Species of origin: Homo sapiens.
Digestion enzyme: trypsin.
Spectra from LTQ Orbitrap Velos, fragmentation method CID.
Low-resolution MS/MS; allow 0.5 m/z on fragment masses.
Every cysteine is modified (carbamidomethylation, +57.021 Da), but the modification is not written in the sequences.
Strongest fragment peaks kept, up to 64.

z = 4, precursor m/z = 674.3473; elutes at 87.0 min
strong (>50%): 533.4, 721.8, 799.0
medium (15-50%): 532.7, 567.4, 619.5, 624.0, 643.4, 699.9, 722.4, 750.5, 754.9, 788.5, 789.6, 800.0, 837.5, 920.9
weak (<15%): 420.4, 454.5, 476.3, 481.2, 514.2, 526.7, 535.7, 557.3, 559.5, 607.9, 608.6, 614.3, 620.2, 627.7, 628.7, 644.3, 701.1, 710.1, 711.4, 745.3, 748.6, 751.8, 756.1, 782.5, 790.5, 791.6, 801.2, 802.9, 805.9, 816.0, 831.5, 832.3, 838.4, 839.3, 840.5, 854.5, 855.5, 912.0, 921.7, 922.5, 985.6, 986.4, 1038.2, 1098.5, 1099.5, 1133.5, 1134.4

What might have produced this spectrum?
ALM[Oxidation]TVGK[Label:13C(6)15N(2)]EPFPTIYVDSQK[Label:13C(6)15N(2)]ENER[Label:13C(6)15N(4)] (prob. 99%)

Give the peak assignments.
y4 = 557.3; y10++ = 643.4; y11++ = 699.9; y12++ = 750.5; y13++ = 799.0; y13+++ = 533.4; y15++ = 920.9; y16++ = 985.6; y18+++ = 721.8; y19+++ = 754.9; y20+++ = 788.5; b8 = 854.5; b10 = 1098.5; b5-H2O = 514.2

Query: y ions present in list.
y4, y10, y11, y12, y13, y15, y16, y18, y19 and y20.